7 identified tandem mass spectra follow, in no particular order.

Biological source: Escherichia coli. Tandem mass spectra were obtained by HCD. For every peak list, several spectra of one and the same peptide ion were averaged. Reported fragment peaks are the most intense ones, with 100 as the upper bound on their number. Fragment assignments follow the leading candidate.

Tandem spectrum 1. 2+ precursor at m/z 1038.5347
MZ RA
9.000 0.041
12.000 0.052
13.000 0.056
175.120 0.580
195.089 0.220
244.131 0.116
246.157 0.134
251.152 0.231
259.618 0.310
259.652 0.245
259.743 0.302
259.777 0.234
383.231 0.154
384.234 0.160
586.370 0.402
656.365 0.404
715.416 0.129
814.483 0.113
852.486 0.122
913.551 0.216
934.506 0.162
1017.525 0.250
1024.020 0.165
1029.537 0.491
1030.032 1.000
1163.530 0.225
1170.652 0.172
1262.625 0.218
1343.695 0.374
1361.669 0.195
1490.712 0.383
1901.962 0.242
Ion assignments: y(1) = 175.120, y(2) = 246.157, y(5) = 586.370, y(6) = 715.416, y(7) = 814.483, y(8) = 913.551, y(10) = 1170.652, y(16)++ = 934.506, b(10) = 1163.530, b(12) = 1361.669, b(13) = 1490.712, b(17) = 1901.962, p-H2O++ = 1029.537, p-NH3++ = 1030.032
Candidate sequences:
  Q[Gln->pyro-Glu]PWNGPSRQEVVEQVIAR [highly likely]
Backbone bonds with an ion: 8 of 17; Order taken from the database: Q1-P2, W3-R8, Q9-E10, Q14-I16

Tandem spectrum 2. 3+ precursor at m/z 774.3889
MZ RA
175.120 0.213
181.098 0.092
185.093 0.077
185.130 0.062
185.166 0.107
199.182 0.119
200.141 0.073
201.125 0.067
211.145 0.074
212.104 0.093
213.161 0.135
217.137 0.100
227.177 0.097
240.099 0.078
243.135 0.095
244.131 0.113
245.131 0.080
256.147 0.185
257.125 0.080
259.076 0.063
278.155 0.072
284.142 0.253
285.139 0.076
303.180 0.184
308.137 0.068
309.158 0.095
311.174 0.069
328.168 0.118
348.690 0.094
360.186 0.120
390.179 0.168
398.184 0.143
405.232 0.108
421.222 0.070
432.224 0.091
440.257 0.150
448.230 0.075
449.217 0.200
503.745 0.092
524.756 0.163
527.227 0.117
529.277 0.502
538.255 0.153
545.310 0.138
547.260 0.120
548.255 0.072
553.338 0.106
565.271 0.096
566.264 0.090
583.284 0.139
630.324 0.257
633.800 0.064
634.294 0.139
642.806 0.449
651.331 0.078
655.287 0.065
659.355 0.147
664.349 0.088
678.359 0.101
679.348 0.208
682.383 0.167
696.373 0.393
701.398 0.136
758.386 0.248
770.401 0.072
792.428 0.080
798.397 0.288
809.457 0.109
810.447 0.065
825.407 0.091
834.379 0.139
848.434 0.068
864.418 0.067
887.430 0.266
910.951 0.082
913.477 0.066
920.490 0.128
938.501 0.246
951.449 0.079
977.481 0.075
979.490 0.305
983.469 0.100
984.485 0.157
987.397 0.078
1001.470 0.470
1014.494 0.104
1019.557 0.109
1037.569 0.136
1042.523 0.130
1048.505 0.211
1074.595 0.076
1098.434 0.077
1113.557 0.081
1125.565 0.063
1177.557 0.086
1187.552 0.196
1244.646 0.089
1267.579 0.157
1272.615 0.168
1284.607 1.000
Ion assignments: y(1) = 175.120, y(2) = 303.180, y(3) = 432.224, y(4) = 529.277, y(5) = 630.324, y(6) = 758.386, y(7) = 887.430, y(8) = 1001.470, y(9) = 1187.552, y(10) = 1284.607, y(10)++ = 642.806, b(2) = 257.125, b(5) = 583.284, b(6) = 696.373, b(7) = 809.457, b(8) = 938.501, b(9) = 1037.569, y(8)-H2O = 983.469, y(10)-NH3 = 1267.579, y(10)-H2O++ = 633.800, y(10)-NH3++ = 634.294, b(2)-NH3 = 240.099, b(5)-H2O = 565.271, b(5)-NH3 = 566.264, b(6)-H2O = 678.359, b(6)-NH3 = 679.348, b(7)-NH3 = 792.428, b(8)-H2O = 920.490, b(9)-H2O = 1019.557, internal-LI-CO = 199.182, internal-LI = 227.177, internal-IE = 243.135, internal-PW-CO = 256.147, internal-PW = 284.142, internal-PWN = 398.184, internal-PTQL = 440.257, internal-PWNE = 527.227, internal-PTQLI = 553.338, internal-PWNEQ = 655.287, internal-PTQLIE = 682.383, b(7) isotope = 810.447
Candidate sequences:
  QQPTQLIEVPWNEQTPEQR [almost certain]
Backbone bonds with an ion: 15 of 18; Order taken from the database: P3-Q5

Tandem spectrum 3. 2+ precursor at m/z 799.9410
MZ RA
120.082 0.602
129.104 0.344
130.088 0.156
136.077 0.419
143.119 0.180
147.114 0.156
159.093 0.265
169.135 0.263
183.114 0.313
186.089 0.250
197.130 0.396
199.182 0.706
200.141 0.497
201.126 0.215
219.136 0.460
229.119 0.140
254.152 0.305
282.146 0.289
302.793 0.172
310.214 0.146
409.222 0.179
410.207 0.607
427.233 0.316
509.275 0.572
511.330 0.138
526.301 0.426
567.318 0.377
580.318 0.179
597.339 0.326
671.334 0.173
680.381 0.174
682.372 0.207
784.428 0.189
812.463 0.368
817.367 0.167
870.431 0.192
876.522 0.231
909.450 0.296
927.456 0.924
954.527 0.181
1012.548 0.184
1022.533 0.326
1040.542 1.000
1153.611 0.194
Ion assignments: y(2) = 219.136, b(2) = 186.089, b(4) = 427.233, b(5) = 526.301, b(6) = 597.339, b(9) = 870.431, b(10) = 927.456, b(11) = 1040.542, b(12) = 1153.611, y(2)-H2O = 201.126, b(3)-NH3 = 282.146, b(4)-H2O = 409.222, b(4)-NH3 = 410.207, b(5)-NH3 = 509.275, b(6)-NH3 = 580.318, b(7)-H2O = 680.381, b(10)-H2O = 909.450, b(11)-H2O = 1022.533, a(11) = 1012.548
Candidate sequences:
  QGIQVATGDGILNLLS [almost certain]
Backbone bonds with an ion: 9 of 15; Order taken from the database: Q1-G2, I3-Q4, T7-D9, N13-L14, L15-S16

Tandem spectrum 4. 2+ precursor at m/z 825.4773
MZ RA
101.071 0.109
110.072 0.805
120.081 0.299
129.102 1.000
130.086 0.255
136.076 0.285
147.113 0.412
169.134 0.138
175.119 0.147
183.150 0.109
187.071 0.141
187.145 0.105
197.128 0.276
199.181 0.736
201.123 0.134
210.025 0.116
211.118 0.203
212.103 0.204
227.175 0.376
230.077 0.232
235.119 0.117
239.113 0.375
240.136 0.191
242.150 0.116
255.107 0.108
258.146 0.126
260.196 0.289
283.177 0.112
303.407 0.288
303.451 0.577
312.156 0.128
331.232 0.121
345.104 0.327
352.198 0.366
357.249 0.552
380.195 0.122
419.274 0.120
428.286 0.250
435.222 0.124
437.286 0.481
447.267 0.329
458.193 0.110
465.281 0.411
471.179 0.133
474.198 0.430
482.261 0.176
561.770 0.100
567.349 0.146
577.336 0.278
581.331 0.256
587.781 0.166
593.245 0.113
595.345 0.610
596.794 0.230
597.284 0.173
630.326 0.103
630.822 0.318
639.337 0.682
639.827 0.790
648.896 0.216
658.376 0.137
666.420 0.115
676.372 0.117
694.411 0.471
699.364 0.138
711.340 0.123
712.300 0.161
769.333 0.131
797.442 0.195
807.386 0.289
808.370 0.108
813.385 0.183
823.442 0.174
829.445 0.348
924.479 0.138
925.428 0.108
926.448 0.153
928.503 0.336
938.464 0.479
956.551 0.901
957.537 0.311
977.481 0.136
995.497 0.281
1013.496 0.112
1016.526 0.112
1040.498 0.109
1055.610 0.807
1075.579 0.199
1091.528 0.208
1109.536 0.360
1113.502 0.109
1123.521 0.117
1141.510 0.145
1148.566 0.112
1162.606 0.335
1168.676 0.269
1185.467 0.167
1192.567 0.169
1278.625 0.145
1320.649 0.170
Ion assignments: y(1) = 147.113, y(2) = 260.196, y(3) = 357.249, y(4) = 428.286, y(6) = 658.376, y(10) = 1055.610, y(12)++ = 648.896, b(4) = 482.261, b(5) = 595.345, b(6) = 694.411, y(1)-H2O = 129.102, y(1)-NH3 = 130.086, b(5)-H2O = 577.336, a(2) = 197.128, a(5) = 567.349, a(6) = 666.420, immonium Q = 101.071
Candidate sequences:
  Q[Gln->pyro-Glu]LEKIVGLQTEAPLK [almost certain]
Backbone bonds with an ion: 9 of 14; Order taken from the database: Q1-E3, G7-Q9, T10-E11

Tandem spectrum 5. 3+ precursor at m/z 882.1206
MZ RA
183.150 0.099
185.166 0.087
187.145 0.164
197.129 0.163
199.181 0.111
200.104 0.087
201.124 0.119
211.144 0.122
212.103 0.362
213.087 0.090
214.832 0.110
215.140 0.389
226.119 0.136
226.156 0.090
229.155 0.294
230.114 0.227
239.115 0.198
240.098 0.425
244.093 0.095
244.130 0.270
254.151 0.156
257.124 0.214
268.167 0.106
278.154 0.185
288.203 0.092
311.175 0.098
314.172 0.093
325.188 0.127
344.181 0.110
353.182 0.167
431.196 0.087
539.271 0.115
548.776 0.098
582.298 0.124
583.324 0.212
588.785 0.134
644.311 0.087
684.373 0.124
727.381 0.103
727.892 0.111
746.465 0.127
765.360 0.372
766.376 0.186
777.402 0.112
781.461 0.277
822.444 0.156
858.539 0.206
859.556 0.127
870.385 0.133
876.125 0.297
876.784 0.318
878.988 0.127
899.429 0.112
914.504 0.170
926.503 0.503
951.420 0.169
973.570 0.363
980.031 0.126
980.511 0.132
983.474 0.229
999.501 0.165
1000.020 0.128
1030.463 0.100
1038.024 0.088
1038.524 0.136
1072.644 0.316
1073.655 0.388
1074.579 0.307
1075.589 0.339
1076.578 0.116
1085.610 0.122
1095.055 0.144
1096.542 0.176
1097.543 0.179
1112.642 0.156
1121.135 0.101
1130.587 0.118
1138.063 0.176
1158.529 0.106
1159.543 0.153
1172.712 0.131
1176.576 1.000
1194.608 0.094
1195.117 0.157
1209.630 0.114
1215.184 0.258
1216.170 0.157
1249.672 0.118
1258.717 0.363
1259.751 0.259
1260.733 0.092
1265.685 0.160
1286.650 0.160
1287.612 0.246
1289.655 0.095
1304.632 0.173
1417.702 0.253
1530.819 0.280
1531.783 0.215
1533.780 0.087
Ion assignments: y(2) = 278.154, y(4) = 539.271, y(6) = 765.360, y(8) = 951.420, y(10) = 1176.576, y(10)++ = 588.785, y(11) = 1304.632, y(12) = 1417.702, y(13) = 1530.819, y(14)++ = 822.444, y(15)++ = 878.988, y(16)++ = 914.504, y(17)++ = 980.031, y(20)++ = 1138.063, y(21)++ = 1194.608, b(2) = 257.124, y(10)-NH3 = 1159.543, y(11)-H2O = 1286.650, y(11)-NH3 = 1287.612, y(11)-NH3++ = 644.311, b(2)-H2O = 239.115, b(2)-NH3 = 240.098, b(3)-NH3 = 353.182, b(8)-H2O = 870.385, b(9)-H2O = 983.474, b(10)-H2O = 1096.542, b(10)-NH3 = 1097.543, b(11)-H2O = 1209.630, b(18)-NH3++ = 980.511, p-H2O+++ = 876.125, internal-DMAL = 431.196, y(6) isotope = 766.376, y(21)++ isotope = 1195.117
Candidate sequences:
  QQLSNDMALILLQPKGEPEFNMK [almost certain]
Backbone bonds with an ion: 14 of 22; Order taken from the database: S4-D6, P14-K15, G16-E17, P18-E19, F20-N21, M22-K23

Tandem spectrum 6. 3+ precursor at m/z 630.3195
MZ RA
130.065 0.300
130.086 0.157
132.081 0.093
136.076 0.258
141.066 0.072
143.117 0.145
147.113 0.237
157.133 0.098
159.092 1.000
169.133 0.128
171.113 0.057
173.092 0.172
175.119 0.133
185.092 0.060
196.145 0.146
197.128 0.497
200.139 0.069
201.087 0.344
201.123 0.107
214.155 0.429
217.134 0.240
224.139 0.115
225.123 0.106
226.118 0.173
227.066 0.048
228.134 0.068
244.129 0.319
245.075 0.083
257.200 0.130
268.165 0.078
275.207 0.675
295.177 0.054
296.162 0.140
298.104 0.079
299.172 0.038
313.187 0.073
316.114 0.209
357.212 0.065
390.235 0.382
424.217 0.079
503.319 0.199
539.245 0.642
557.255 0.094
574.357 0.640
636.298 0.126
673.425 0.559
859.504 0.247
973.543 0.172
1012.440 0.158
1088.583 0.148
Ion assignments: y(1) = 147.113, y(2) = 275.207, y(3) = 390.235, y(4) = 503.319, y(5) = 574.357, y(6) = 673.425, y(7) = 859.504, y(8) = 973.543, y(9) = 1088.583, b(3) = 313.187, b(5) = 557.255, y(1)-NH3 = 130.086, y(2)-H2O = 257.200, b(2)-H2O = 224.139, b(2)-NH3 = 225.123, b(3)-H2O = 295.177, b(3)-NH3 = 296.162, b(4)-H2O = 424.217, b(5)-H2O = 539.245, b(6)-H2O = 636.298, b(9)-H2O = 1012.440, a(2) = 214.155, internal-VA-CO = 143.117, internal-VA = 171.113, internal-AE-CO = 173.092, internal-AE = 201.087, internal-ED-H2O = 227.066, internal-N[Deamidated]K = 244.129, internal-ED = 245.075, internal-AED-H2O = 298.104, internal-AED = 316.114, internal-LN[Deamidated]K = 357.212, immonium W = 159.092
Candidate sequences:
  QLAEDPFN[Deamidated]NWVALN[Deamidated]KK [highly likely]
  QLAEDPFNN[Deamidated]WVALN[Deamidated]KK [less likely]
Localization is not certain.
Backbone bonds with an ion: 11 of 15; Order taken from the database: Q1-A3, E4-D5, P6-F7

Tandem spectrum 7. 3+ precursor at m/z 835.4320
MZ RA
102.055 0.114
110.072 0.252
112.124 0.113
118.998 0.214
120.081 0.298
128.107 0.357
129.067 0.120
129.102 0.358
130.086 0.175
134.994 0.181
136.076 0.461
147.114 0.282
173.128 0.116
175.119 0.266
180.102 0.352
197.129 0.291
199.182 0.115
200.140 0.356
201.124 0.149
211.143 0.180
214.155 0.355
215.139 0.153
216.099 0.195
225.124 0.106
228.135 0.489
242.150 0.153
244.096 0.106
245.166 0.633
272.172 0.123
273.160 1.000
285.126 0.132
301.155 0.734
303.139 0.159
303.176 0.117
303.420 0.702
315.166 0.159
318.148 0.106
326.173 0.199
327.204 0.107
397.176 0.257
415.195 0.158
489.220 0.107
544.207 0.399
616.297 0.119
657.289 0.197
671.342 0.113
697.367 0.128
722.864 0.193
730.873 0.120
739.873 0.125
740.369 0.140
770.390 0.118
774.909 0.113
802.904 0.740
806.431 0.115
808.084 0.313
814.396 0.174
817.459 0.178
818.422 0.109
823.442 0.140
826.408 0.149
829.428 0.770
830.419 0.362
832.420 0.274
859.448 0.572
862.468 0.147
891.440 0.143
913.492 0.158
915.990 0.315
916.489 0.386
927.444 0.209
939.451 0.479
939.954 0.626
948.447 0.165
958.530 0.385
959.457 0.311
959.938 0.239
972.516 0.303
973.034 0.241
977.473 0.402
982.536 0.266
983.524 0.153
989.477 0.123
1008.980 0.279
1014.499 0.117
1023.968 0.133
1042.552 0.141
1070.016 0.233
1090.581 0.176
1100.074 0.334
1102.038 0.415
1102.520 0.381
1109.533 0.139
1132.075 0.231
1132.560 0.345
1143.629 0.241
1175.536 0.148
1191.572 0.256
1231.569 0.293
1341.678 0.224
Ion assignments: y(1) = 175.119, y(2) = 303.176, y(7) = 832.420, y(10) = 1191.572, y(12)++ = 730.873, y(14)++ = 802.904, y(15)++ = 859.448, y(20)++ = 1132.075, b(2) = 242.150, b(18)++ = 972.516, y(3)-NH3 = 415.195, y(7)-H2O = 814.396, y(20)-CH4SO++ = 1100.074, b(2)-NH3 = 225.124, b(4)-NH3 = 397.176, b(5)-NH3 = 544.207, b(6)-NH3 = 657.289, a(2) = 214.155, p-H2O+++ = 829.428, internal-GM[Oxidation]L = 318.148, immonium E = 102.055, immonium F = 120.081, b(18)++ isotope = 973.034, y(20)++ isotope = 1132.560
Candidate sequences:
  QIDGM[Oxidation]LLLGSRLPFDASIEEQR [highly likely]
Backbone bonds with an ion: 9 of 21; Order taken from the database: Q1-I2, D3-L7, G9-S10, R11-L12, P13-D15, A16-I18